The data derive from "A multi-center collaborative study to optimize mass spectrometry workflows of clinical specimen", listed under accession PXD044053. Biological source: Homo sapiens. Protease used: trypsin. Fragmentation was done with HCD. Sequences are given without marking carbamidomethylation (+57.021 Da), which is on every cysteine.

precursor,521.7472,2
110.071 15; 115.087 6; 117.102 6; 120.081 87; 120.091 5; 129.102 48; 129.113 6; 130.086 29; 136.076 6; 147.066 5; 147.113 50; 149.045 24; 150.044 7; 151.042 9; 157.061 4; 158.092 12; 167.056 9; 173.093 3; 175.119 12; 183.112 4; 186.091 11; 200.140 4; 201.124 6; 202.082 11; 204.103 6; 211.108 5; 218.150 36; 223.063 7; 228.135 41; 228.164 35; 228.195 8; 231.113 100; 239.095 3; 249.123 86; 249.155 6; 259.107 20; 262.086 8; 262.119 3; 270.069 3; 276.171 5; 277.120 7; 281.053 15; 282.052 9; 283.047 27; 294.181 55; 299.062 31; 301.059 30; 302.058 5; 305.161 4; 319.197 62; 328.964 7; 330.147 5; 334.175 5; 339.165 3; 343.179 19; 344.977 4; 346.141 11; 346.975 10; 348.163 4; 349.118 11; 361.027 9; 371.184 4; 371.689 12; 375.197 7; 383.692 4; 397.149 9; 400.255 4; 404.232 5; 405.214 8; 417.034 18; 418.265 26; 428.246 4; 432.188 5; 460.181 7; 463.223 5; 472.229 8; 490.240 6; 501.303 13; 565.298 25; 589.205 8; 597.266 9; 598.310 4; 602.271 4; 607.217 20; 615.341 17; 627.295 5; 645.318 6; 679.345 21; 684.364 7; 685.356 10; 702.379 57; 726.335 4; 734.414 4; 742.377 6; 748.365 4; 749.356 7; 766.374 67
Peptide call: EFSNM[Oxidation]VTAK
Certainty: 99%
Intensity explained: 48%
Backbone bonds with an ion: 7 of 8
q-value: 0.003
Measured neutral mass: 1041.480 Da
Stretches of unproven order: E1-F2
Peak identities:
mz,ion
120.081,immonium F
249.123,a2
766.374,y7
319.197,y3
702.379,y7-CH4SO
147.113,y1
129.102,y1-H2O
218.150,y2
130.086,y1-NH3
418.265,y4
565.298,y5
679.345,y6
259.107,b2-H2O
607.217,b5-H2O
615.341,y6-CH4SO
501.303,y5-CH4SO
346.141,b3-H2O
349.118,int. SNM[Oxidation]
749.356,y7-NH3
460.181,b4-H2O
277.120,b2
201.124,y2-NH3
200.140,y2-H2O
748.365,y7-H2O
383.692,y7^2
400.255,y4-H2O